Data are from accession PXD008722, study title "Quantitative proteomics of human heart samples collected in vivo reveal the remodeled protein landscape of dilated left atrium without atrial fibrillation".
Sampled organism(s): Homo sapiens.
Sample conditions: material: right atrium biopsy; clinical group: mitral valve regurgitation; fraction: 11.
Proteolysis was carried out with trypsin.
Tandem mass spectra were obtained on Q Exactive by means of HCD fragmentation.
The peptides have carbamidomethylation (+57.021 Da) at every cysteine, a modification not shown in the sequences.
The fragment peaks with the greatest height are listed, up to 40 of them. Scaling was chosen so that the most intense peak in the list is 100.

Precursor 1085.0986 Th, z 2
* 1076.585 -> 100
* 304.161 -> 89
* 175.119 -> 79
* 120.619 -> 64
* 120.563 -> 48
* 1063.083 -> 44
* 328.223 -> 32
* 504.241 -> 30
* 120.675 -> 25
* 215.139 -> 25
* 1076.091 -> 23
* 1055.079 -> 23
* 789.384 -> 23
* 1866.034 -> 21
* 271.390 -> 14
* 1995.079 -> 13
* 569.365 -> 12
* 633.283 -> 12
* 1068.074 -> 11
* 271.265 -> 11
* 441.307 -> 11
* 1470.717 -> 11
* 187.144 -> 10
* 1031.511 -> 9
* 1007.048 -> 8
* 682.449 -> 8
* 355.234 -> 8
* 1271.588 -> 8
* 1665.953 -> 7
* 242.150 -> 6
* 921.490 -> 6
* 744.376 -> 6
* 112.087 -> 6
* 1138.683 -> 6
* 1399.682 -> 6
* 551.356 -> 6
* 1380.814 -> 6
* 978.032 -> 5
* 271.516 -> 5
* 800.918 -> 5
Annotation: 112.087 is immonium R-NH3, 175.119 is y1, 187.144 is a2, 215.139 is b2, 242.150 is LQ internal, 304.161 is y2, 328.223 is b3, 355.234 is LLQ internal, 441.307 is b4, 504.241 is y4, 551.356 is b5-H2O, 569.365 is b5, 633.283 is y5, 682.449 is b6, 744.376 is y12++, 789.384 is y6, 800.918 is y13++, 921.490 is y15++, 978.032 is y16++, 1031.511 is y8, 1076.091 is parent-H2O++, 1076.585 is parent-NH3++, 1138.683 is b10, 1271.588 is y10-NH3, 1380.814 is b12, 1399.682 is y11-NH3, 1470.717 is y12-NH3, 1665.953 is b14, 1866.034 is b16, 1995.079 is b17
Interpretation: TLLLQIAKQELEREAEER (confidence 0.99)
PTMs: none
Formula: C93H161N27O32
Mass error: +1.2 ppm
Explained intensity: 70%
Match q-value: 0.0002
From protein: Troponin I, cardiac muscle (TNNI3, P19429)
Location: 51-68
Order not shown by the fragments: T1-L2, A7-E10, L11-E12, A15-E16